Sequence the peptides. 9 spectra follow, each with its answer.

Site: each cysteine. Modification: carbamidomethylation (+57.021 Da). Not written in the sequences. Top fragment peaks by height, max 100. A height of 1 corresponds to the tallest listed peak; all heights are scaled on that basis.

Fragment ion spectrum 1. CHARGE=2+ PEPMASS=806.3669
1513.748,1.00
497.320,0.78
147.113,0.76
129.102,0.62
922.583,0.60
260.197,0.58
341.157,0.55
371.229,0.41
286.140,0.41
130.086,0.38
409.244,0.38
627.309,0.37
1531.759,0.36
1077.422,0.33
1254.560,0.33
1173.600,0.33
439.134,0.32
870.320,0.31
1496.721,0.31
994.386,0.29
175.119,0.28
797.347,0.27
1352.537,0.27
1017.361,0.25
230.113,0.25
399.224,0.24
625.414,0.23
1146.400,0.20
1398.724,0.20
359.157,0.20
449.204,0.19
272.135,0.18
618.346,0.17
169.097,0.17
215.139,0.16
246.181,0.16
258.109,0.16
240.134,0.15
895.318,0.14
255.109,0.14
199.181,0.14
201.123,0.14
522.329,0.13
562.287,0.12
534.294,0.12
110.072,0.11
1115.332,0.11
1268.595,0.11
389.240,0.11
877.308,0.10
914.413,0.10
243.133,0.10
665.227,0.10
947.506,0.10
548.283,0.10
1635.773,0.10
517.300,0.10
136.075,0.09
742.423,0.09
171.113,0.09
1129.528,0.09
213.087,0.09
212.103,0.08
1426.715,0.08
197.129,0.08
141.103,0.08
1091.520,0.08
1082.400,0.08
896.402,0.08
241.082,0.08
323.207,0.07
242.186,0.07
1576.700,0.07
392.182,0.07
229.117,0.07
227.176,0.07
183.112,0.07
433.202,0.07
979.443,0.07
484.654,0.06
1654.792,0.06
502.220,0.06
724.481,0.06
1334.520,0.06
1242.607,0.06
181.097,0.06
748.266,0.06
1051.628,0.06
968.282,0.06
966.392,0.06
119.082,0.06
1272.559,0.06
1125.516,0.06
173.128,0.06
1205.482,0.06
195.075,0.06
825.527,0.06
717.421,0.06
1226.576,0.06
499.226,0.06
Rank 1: DRS[Phospho]PETEVTQEIK (prob. 99%)
Mods: phosphorylation on S3; Elemental formula: C63H107N18O29P; Intensity explained: 40%; Backbone bonds with an ion: 9 of 12
Assigned peaks: y1 = 147.113; y1-18 = 129.102; y2 = 260.197; b3-98 = 341.157; y3-18 = 371.229; y1-17 = 130.086; b9-18 = 1077.422; b11-98 = 1254.560; y10 = 1173.600; b3 = 439.134; b8 = 994.386; b11 = 1352.537; y12-98 = 1398.724; internal-TQE = 359.157; b2 = 272.135; y5 = 618.346; b7 = 895.318; b2-17 = 255.109; y3 = 389.240; b7-18 = 877.308; b5 = 665.227; y8 = 947.506; y4 = 517.300; b8-98 = 896.402; y2-18 = 242.186; b11-18 = 1334.520; b6-18 = 748.266; a8 = 966.392; b10-98 = 1125.516; b10-18 = 1205.482; y6 = 717.421

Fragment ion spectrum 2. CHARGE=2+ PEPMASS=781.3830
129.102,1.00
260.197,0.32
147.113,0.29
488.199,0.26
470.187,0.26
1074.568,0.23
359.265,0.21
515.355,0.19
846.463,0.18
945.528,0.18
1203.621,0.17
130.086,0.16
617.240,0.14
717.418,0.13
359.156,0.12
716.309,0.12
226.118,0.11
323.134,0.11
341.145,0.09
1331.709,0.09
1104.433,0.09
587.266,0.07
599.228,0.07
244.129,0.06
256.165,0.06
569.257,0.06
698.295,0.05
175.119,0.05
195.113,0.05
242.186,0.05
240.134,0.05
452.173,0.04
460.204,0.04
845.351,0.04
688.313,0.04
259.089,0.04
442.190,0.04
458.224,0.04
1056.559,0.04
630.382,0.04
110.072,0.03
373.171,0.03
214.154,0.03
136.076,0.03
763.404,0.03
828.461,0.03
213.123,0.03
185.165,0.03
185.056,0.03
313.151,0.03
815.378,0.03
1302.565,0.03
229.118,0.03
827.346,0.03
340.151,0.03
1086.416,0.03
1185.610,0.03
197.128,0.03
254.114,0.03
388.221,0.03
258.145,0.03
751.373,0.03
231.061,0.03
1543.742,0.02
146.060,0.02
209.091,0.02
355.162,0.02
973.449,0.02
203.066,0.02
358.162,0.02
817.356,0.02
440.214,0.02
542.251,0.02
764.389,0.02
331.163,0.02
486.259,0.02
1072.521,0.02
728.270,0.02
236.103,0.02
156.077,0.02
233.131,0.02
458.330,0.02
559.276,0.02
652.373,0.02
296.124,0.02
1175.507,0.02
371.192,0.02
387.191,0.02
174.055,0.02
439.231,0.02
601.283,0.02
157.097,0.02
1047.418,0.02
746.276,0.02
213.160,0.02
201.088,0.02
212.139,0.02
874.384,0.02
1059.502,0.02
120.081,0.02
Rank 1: N[Deamidated]DKEEVESDGVVLK (prob. 99%)
Mods: deamidation on N1; Elemental formula: C65H108N16O28; Intensity explained: 78%; Backbone bonds with an ion: 12 of 13; From protein: Ran-specific GTPase-activating protein (LOC118275133, A0A2H1WVM0); Residues: 203-216
Assigned peaks: y1-18 = 129.102; y2 = 260.197; y1 = 147.113; b4 = 488.199; b4-18 = 470.187; y10 = 1074.568; y3 = 359.265; y5 = 515.355; y8 = 846.463; y9 = 945.528; y11 = 1203.621; y1-17 = 130.086; b5 = 617.240; y7 = 717.418; b3 = 359.156; b6 = 716.309; b3-18 = 341.145; y12 = 1331.709; b10 = 1104.433; b5-18 = 599.228; internal-DK = 244.129; internal-GVV = 256.165; b6-18 = 698.295; y2-18 = 242.186; internal-KE-18 = 240.134; a4 = 460.204; b7 = 845.351; a6 = 688.313; y10-18 = 1056.559; y6 = 630.382; internal-DKE = 373.171; internal-VL-28 = 185.165; b12 = 1302.565; internal-EV = 229.118; b7-18 = 827.346; internal-EEV-18 = 340.151; b10-18 = 1086.416; y11-18 = 1185.610; internal-KE = 258.145; b2 = 231.061; internal-DKE-18 = 355.162; a2 = 203.066; internal-EEV = 358.162; a7 = 817.356; a3 = 331.163; internal-KEEV = 486.259; y4 = 458.330; internal-DGVV = 371.192; internal-GV = 157.097; b9 = 1047.418; internal-VL = 213.160

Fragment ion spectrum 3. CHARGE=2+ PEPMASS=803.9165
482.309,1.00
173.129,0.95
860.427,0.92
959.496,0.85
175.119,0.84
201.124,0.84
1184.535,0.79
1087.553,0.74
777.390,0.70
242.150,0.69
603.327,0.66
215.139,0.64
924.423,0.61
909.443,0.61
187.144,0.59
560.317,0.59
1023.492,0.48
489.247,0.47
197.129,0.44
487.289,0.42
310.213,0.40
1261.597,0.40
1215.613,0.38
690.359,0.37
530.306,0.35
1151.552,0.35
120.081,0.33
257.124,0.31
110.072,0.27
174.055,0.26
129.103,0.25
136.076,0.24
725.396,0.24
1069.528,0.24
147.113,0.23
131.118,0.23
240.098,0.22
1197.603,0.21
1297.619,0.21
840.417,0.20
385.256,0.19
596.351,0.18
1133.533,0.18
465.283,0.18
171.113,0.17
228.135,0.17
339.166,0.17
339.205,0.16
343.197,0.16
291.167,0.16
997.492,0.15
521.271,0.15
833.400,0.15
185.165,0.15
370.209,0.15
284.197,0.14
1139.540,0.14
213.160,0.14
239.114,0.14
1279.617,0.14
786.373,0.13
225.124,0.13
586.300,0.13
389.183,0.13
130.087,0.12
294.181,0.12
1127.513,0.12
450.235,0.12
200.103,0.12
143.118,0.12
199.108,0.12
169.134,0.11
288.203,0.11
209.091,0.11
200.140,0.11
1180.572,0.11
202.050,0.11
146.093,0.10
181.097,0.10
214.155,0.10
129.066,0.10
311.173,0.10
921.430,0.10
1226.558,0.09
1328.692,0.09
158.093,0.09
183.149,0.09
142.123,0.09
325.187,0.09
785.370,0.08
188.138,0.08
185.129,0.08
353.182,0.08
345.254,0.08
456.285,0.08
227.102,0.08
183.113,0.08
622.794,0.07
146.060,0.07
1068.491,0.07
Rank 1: LTIQQVM[Oxidation]SSPW[Dioxidation]IR (prob. 90%)
Mods: oxidation on M7 and dioxidation on W11; Elemental formula: C70H115N19O22S; Intensity explained: 41%; Backbone bonds with an ion: 10 of 12
Assigned peaks: y7-64 = 860.427; y8-64 = 959.496; y1 = 175.119; y9-64 = 1087.553; y6 = 777.390; y4 = 603.327; b2 = 215.139; y7 = 924.423; a2 = 187.144; y8 = 1023.492; y3-17 = 489.247; b2-18 = 197.129; b3-18 = 310.213; y10-18 = 1261.597; y10-64 = 1215.613; y5 = 690.359; y9 = 1151.552; y9-18 = 1133.533; internal-TIQ = 343.197; internal-IQQ = 370.209; y10 = 1279.617; y4-17 = 586.300; y2 = 288.203; y11-64 = 1328.692; y1-17 = 158.093; internal-TIQ-18 = 325.187; b4 = 456.285

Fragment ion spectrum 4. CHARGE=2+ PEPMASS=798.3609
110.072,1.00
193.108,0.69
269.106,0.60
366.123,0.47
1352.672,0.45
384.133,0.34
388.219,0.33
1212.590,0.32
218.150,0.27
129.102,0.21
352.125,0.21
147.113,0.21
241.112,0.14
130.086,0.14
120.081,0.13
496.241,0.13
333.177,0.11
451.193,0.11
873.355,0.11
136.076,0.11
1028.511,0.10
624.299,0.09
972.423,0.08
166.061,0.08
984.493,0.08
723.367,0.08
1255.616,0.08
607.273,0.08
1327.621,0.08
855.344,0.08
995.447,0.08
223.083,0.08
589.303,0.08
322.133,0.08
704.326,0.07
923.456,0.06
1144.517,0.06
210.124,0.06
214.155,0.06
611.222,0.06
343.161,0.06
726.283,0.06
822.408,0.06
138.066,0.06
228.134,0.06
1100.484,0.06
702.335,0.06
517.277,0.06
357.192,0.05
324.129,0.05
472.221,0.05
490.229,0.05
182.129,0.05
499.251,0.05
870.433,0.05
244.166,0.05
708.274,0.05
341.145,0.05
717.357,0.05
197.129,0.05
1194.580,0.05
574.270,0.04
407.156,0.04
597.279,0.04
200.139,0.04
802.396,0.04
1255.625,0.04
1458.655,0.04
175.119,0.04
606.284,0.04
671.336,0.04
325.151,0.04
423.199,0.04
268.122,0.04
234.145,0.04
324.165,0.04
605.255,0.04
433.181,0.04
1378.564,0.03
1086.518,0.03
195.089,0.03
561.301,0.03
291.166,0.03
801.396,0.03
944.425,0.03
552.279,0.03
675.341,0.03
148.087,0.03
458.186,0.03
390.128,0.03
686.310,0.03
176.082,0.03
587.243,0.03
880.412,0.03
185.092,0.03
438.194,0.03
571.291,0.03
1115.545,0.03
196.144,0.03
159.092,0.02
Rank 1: HMDPSGTFVQYDAK (prob. 99%)
Mods: none; Elemental formula: C70H102N18O23S; Intensity explained: 56%; Backbone bonds with an ion: 12 of 13
Assigned peaks: imm. H = 110.072; b2 = 269.106; b3-18 = 366.123; b3 = 384.133; y11 = 1212.590; y2 = 218.150; y1-18 = 129.102; y1 = 147.113; a2 = 241.112; y1-17 = 130.086; imm. F = 120.081; y4 = 496.241; y3 = 333.177; b8 = 873.355; imm. Y = 136.076; y9 = 1028.511; y5 = 624.299; b9 = 972.423; y6 = 723.367; y5-17 = 607.273; y12 = 1327.621; b8-18 = 855.344; internal-PSGT = 343.161; b7 = 726.283; internal-VQ = 228.134; b10 = 1100.484; internal-PSGTF = 490.229; y7 = 870.433; b7-18 = 708.274; y11-18 = 1194.580; internal-QYD = 407.156; y2-18 = 200.139; y13 = 1458.655; y5-18 = 606.284; b12 = 1378.564; a9 = 944.425; internal-PS = 185.092; y10 = 1115.545

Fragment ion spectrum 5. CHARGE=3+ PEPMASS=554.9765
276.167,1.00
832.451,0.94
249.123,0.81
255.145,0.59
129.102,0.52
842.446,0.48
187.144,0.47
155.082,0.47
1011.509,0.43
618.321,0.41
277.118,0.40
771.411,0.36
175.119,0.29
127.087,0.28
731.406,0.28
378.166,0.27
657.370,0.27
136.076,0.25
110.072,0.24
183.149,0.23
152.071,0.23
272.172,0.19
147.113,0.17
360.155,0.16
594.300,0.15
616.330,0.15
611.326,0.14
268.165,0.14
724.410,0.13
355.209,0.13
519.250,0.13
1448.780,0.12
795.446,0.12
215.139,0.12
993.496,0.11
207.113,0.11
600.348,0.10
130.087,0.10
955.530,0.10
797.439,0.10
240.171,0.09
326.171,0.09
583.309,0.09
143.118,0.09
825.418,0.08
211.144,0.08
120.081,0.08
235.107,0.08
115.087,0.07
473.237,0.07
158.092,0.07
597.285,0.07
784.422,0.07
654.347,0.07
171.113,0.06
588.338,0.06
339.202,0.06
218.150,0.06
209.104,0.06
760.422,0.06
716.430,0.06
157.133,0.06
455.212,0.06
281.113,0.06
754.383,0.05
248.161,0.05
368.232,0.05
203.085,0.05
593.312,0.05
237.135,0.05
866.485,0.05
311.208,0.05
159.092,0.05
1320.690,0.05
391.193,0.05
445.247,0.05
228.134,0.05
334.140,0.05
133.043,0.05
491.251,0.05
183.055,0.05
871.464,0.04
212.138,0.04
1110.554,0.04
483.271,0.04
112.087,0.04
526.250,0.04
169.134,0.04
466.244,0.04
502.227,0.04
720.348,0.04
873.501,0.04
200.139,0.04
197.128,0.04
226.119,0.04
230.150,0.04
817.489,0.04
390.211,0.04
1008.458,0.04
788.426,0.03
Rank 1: TIKPLDEAAIQQHAK (prob. 99%)
Mods: none; Elemental formula: C73H123N21O23; Intensity explained: 19%; Backbone bonds with an ion: 11 of 14
Assigned peaks: y1-18 = 129.102; a2 = 187.144; imm. H = 110.072; y1 = 147.113; y5-17 = 594.300; y5 = 611.326; y6 = 724.410; y3 = 355.209; y13 = 1448.780; y7 = 795.446; b2 = 215.139; y1-17 = 130.087; b7 = 797.439; y2 = 218.150; y8 = 866.485; y12 = 1320.690; y10 = 1110.554; y4 = 483.271; y4-17 = 466.244; y2-18 = 200.139; b2-18 = 197.128

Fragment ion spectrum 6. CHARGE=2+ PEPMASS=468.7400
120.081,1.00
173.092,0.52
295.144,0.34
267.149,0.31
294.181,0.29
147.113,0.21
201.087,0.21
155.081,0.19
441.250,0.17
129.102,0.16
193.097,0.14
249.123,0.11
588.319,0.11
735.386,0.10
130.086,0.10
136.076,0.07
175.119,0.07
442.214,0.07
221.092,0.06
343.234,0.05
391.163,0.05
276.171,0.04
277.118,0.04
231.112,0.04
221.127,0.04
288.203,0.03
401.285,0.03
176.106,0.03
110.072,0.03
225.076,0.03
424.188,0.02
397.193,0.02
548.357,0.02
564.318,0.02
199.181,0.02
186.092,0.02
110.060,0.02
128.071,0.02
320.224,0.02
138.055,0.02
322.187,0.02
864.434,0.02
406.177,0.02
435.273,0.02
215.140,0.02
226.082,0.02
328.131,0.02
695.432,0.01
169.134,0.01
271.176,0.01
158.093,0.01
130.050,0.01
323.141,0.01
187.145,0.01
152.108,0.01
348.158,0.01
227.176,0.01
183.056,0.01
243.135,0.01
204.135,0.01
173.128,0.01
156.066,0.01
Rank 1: AEFFFFK via the M+1 peak (prob. 99%)
Mods: none; Elemental formula: C50H62N8O10; Intensity explained: 75%; Backbone bonds with an ion: 6 of 6
Assigned peaks: imm. F = 120.081; a2 = 173.092; internal-FF = 295.144; internal-FF-28 = 267.149; y2 = 294.181; y1 = 147.113; b2 = 201.087; y3 = 441.250; y1-18 = 129.102; internal-EF-28 = 249.123; y4 = 588.319; y5 = 735.386; y1-17 = 130.086; internal-FFF = 442.214; y2-18 = 276.171; internal-EF = 277.118; internal-EFF = 424.188; y6 = 864.434; internal-EFF-18 = 406.177; b3 = 348.158

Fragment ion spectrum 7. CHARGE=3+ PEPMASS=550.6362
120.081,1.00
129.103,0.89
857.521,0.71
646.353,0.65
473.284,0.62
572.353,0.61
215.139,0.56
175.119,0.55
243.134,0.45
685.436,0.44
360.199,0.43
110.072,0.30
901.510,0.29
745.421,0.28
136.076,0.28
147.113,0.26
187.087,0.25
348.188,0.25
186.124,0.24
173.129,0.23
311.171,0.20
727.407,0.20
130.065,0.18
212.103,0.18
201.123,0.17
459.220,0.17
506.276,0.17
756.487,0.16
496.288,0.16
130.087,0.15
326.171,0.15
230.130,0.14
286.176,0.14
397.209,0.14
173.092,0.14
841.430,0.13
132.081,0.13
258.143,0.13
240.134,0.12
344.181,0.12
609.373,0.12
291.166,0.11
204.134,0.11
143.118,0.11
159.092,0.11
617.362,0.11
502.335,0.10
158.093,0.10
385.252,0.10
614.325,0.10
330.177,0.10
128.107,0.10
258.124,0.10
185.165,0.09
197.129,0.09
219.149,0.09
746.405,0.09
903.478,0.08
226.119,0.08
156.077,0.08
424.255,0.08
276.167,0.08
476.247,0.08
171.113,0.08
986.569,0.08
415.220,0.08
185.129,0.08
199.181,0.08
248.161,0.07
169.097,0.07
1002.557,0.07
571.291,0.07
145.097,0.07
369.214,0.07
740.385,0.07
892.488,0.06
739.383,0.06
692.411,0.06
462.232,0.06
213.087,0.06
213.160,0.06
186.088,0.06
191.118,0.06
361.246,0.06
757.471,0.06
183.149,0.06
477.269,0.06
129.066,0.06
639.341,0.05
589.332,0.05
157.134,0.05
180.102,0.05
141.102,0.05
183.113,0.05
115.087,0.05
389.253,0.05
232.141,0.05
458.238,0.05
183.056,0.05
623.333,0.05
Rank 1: GKPNVIM[Oxidation]FVGLQGSGK via the M+2 peak (prob. 99%)
Mods: oxidation on M7; Elemental formula: C73H122N20O21S; Intensity explained: 34%; Backbone bonds with an ion: 12 of 15; From protein: Signal recognition particle 54 kDa protein (LOC118275903, A0A2H1W1X2); Residues: 99-114
Assigned peaks: imm. F = 120.081; y1-18 = 129.103; y7 = 646.353; y8 = 745.421; y1 = 147.113; y4 = 348.188; b2 = 186.124; internal-PNV = 311.171; y8-18 = 727.407; y5-17 = 459.220; b5 = 496.288; y1-17 = 130.087; b5-17(2+) = 240.134; b6 = 609.373; y3 = 291.166; y2 = 204.134; y4-18 = 330.177; b8 = 903.478; internal-PNVI = 424.255; y5 = 476.247; b2-17 = 169.097; internal-PNVIM[Oxidation] = 571.291; b7-17+i = 740.385; y9 = 892.488; b7-17 = 739.383; b7-64 = 692.411; y6 = 589.332; y5-18 = 458.238

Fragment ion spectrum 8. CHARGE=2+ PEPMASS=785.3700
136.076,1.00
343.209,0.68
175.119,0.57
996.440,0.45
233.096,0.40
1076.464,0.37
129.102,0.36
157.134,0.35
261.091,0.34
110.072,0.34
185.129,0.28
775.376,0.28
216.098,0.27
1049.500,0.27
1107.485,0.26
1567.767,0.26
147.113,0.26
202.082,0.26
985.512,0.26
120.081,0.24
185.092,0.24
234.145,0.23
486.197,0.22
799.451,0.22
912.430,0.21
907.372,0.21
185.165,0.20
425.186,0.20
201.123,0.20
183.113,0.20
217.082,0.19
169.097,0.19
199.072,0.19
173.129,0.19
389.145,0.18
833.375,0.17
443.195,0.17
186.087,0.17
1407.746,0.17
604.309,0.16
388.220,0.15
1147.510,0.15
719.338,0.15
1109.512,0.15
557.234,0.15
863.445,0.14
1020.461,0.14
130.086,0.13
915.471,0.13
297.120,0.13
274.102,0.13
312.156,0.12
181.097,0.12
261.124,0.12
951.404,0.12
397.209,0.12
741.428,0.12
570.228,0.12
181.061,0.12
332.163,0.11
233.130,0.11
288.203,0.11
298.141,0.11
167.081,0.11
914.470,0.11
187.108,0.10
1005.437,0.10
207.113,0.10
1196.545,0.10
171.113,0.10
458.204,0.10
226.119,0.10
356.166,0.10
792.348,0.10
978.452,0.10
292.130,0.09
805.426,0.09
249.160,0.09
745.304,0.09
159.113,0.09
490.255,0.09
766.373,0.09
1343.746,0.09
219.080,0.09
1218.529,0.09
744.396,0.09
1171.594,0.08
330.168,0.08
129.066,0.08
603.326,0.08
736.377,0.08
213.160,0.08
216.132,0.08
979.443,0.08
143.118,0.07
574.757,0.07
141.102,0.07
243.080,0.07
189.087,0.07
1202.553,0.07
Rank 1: EMLSIYNDNNGTAK (prob. 90%)
Mods: none; Elemental formula: C65H104N18O25S; Intensity explained: 25%; Backbone bonds with an ion: 9 of 13
Assigned peaks: imm. Y = 136.076; y9 = 996.440; a2 = 233.096; y1-18 = 129.102; b2 = 261.091; y1 = 147.113; y2-17 = 201.123; y8 = 833.375; b4-18 = 443.195; y6 = 604.309; y7 = 719.338; y10 = 1109.512; y1-17 = 130.086; internal-MLS = 332.163; y11 = 1196.545; b3-18 = 356.166; y5 = 490.255; b2-18 = 243.080

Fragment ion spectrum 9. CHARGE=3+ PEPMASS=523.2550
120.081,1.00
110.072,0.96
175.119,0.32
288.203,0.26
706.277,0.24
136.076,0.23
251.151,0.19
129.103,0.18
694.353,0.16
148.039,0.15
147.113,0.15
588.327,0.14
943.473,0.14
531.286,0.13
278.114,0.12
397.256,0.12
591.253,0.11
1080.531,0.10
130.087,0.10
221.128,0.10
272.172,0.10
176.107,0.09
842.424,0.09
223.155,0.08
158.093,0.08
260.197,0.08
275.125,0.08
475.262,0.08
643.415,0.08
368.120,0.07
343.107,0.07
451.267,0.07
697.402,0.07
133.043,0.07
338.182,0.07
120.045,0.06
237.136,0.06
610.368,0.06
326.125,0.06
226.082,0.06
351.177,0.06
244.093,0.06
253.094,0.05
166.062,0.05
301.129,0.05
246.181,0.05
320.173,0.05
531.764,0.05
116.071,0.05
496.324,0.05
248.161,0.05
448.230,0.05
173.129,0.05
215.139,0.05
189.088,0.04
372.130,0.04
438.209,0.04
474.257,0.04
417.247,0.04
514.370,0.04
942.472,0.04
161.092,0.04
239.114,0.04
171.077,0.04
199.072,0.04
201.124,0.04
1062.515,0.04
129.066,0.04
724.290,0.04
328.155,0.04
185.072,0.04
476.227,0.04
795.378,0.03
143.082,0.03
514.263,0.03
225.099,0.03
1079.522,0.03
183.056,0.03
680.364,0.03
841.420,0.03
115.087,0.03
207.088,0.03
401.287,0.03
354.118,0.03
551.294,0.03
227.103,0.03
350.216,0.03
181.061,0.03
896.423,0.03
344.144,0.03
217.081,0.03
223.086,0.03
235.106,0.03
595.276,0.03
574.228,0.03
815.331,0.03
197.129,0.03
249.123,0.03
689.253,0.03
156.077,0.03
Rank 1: ENLHN[Deamidated]DFSNVHLK (prob. 98%)
Mods: deamidation on N5; Elemental formula: C68H102N20O23; Intensity explained: 41%; Backbone bonds with an ion: 8 of 12
Assigned peaks: imm. F = 120.081; imm. H = 110.072; b6-18 = 706.277; y1-18 = 129.103; y1 = 147.113; y3 = 397.256; b5-18 = 591.253; y1-17 = 130.087; y2 = 260.197; internal-HN[Deamidated]D = 368.120; y6 = 697.402; y5 = 610.368; b2-18 = 226.082; internal-NVH = 351.177; b2 = 244.093; y4 = 496.324; internal-SNVH = 438.209; y8-17 = 942.472; b6 = 724.290; b4-18 = 476.227; internal-VHL = 350.216

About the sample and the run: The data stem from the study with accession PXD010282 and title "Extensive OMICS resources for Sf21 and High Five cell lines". Organisms in this study: Spodoptera frugiperda and Trichoplusia ni. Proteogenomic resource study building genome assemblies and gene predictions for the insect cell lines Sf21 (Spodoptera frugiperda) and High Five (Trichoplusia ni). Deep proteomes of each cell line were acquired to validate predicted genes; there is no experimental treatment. Proteins were cut into peptides with trypsin. Charge deconvolution was applied to those fragments whose charge was readable.